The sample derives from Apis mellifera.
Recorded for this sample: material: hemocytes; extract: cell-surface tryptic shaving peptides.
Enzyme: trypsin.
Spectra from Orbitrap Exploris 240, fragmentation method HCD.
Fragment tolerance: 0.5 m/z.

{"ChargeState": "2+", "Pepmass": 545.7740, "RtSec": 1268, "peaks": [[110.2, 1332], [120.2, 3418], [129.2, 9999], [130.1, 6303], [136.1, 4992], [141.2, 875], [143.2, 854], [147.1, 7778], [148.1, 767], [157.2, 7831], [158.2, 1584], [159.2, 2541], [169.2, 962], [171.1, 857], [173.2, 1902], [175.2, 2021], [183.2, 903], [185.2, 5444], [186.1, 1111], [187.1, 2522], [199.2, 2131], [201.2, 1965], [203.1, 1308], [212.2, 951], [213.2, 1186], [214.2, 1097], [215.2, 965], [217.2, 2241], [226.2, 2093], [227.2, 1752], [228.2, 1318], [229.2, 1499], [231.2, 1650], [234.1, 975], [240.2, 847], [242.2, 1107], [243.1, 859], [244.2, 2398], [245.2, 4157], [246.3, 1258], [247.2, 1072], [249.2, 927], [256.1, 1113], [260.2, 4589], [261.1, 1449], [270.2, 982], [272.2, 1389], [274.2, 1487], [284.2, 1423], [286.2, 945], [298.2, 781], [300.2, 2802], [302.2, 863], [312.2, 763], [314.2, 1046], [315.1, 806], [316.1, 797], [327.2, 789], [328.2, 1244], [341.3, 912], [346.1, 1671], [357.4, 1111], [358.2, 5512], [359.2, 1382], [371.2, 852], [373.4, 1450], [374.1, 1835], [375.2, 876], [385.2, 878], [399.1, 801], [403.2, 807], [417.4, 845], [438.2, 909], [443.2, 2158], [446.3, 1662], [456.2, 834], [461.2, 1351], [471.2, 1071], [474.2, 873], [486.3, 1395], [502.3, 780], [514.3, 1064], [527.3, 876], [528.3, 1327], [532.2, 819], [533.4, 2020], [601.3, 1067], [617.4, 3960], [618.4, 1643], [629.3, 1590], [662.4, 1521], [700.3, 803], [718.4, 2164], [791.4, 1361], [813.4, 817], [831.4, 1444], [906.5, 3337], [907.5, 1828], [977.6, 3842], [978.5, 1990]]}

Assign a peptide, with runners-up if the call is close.
IADEESWIK
ID confidence: almost certain, 99%

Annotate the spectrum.
147.1: y1+
260.2: y2+
446.3: y3+
533.4: y4+
662.4: y5+
791.4: y6+
906.5: y7+
977.6: y8+
185.2: b2+
300.2: b3+
831.4: b7+
129.2: y1-H2O+
813.4: b7-H2O+
157.2: a2+
272.2: a3+
159.2: imm W
907.5: y7+ isotope
978.5: y8+ isotope

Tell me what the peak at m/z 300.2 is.
The peak at m/z 300.2 belongs to b3+, i.e. the first 3 residues (IAD), charge 1+.

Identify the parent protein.
Spectrin alpha chain isoform X1 (551291, A0A7M7IGA1), residues 1739 to 1747.